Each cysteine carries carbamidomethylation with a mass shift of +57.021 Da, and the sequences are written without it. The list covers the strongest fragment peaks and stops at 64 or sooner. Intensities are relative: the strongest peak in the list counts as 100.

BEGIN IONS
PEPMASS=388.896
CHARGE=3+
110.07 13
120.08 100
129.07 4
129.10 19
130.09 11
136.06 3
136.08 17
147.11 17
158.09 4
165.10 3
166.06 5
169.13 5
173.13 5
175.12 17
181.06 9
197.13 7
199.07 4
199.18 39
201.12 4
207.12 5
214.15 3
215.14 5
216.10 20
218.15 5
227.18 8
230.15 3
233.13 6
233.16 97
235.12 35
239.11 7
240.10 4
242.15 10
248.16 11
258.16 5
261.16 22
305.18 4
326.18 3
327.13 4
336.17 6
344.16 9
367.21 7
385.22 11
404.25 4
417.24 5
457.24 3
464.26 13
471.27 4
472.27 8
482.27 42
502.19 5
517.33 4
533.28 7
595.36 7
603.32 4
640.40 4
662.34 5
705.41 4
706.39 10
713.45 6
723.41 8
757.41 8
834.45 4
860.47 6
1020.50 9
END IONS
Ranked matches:
#1 LLSQQLPHTK (99%)
Cleavages seen: 7 of 9
Order taken from the database: S3-Q4
Fragment ions: 110.07 Imm-H; 129.10 y1-H2O; 130.09 y1-NH3; 147.11 y1; 199.18 a2; 227.18 b2; 230.15 y2-H2O; 248.16 y2; 336.17 int. PHT; 344.16 int. SQQ; 367.21 y3-H2O; 385.22 y3; 417.24 y7-H2O++; 457.24 int. LSQQ; 464.26 y4-H2O; 482.27 y4; 595.36 y5; 705.41 y6-H2O; 706.39 y6-NH3; 723.41 y6; 834.45 y7-NH3

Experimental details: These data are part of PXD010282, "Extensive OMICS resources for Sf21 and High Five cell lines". Organisms in this study: Spodoptera frugiperda and Trichoplusia ni. Sample details: strain: Sf21; material: cells; extract: tryptic peptides, high pH reversed-phase prefractionated; method: MaxQuant Andromeda peak list, HCD FTMS. Digest: trypsin. Fragment peaks have been charge-reduced to 1+ wherever their charge could be determined.